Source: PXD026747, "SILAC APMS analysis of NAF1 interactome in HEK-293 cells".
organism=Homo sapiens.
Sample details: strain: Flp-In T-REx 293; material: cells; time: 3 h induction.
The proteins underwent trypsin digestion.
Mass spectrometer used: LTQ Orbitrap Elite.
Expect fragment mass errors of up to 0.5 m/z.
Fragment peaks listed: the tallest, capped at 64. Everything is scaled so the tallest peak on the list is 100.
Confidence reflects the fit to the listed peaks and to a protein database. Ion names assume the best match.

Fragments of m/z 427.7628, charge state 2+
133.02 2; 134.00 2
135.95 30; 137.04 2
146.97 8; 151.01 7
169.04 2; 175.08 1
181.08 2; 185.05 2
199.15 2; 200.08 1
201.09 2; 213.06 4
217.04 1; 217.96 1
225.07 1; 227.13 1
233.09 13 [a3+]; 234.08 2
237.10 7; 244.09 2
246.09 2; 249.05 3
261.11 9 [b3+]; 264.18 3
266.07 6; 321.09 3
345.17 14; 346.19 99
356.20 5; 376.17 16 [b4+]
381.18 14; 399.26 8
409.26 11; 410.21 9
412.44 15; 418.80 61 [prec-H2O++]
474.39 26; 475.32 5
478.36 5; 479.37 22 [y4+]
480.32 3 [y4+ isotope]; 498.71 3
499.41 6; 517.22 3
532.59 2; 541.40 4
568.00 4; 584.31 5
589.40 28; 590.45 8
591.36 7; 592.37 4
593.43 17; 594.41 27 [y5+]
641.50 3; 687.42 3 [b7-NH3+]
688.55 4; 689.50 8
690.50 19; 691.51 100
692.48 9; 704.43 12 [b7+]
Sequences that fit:
- K[Label:2H(4)]AGDITNK[Label:2H(4)] | 0.50
- LFLVYAK picked at isotope +1 | 0.10
The evidence is split between these peptides.
Precursor neutral mass: 853.511 Da